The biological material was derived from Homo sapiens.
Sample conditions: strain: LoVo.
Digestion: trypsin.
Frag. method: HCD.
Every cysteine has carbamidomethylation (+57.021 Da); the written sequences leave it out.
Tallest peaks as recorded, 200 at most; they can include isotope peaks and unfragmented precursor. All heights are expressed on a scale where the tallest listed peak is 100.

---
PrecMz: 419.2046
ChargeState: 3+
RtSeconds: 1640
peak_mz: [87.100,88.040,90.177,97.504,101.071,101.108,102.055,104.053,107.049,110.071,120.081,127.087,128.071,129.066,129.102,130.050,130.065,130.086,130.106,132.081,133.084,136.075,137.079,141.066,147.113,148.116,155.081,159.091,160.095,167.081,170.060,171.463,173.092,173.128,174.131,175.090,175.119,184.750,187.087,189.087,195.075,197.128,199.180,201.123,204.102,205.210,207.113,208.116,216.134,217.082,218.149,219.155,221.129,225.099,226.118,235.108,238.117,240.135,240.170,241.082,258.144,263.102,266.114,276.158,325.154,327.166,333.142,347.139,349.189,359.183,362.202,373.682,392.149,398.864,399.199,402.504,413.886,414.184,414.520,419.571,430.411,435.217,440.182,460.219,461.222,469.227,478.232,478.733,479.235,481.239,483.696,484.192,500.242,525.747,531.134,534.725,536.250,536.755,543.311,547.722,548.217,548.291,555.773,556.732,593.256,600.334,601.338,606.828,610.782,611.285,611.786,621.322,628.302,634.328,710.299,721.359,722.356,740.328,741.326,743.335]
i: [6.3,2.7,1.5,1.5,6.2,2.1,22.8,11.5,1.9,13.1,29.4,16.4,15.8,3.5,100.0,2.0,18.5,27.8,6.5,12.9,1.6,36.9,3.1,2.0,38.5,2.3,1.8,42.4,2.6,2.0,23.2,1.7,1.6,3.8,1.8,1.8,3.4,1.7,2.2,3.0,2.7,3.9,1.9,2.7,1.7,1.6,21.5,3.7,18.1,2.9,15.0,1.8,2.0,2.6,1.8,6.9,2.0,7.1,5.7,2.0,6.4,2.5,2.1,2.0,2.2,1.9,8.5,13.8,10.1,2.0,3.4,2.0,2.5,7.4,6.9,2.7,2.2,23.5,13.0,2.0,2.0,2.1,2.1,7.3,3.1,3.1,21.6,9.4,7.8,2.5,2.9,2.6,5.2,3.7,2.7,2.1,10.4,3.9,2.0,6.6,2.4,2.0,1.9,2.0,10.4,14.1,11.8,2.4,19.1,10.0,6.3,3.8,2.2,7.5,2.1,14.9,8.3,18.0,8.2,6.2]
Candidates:
1. EKSK[Carbamyl]FDEMAK (prob. 75%)
2. [Carbamyl]-EKSKFDEMAK (prob. 20%)
Too few site-determining ions to place the modification firmly.
Protein's organism: Homo sapiens
Peak assignments for the first candidate:
147.113 → y1 +K
218.149 → y2 +A
349.189 → y3 +M
478.232 → y4 +E
593.256 → y5 +D
740.328 → y6 +F
258.144 → b2 +EK
173.092 → b3++ +S
129.102 → y1-H2O
130.086 → y1-NH3
201.123 → y2-NH3
460.219 → y4-H2O
240.135 → b2-H2O
327.166 → b3-H2O
102.055 → a1
628.302 → precursor++
88.040 → imm(D)
101.108 → imm(K)
104.053 → imm(M)
120.081 → imm(F)
148.116 → y1 isotope
219.155 → y2 isotope
461.222 → y4-H2O isotope
479.235 → y4 isotope
741.326 → y6 isotope